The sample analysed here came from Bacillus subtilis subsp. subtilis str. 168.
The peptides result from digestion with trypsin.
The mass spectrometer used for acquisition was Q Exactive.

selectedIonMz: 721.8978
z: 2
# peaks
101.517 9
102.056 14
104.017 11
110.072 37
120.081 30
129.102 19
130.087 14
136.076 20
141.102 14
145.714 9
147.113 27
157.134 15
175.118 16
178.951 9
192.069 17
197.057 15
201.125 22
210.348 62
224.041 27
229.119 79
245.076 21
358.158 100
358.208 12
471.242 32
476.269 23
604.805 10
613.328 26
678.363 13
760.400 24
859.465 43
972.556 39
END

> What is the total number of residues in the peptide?
Length: 12 residues.

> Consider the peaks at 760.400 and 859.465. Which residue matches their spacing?
Peak-to-peak difference 99.065; matches valine (V), residue mass 99.068.

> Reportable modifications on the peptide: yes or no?
No modification to report.

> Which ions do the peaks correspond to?
  147.113 y1
  476.269 y4
  613.328 y5
  760.400 y6
  859.465 y7
  972.556 y8
  229.119 b2
  358.158 b3
  471.242 b4
  129.102 y1-H2O
  130.087 y1-NH3
  201.125 a2
  245.076 int(DE)
  102.056 Imm-E
  110.072 Imm-H
  120.081 Imm-F

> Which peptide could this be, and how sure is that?
IDEIIVFHSLEK [secure]

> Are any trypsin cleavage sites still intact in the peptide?
No site was missed.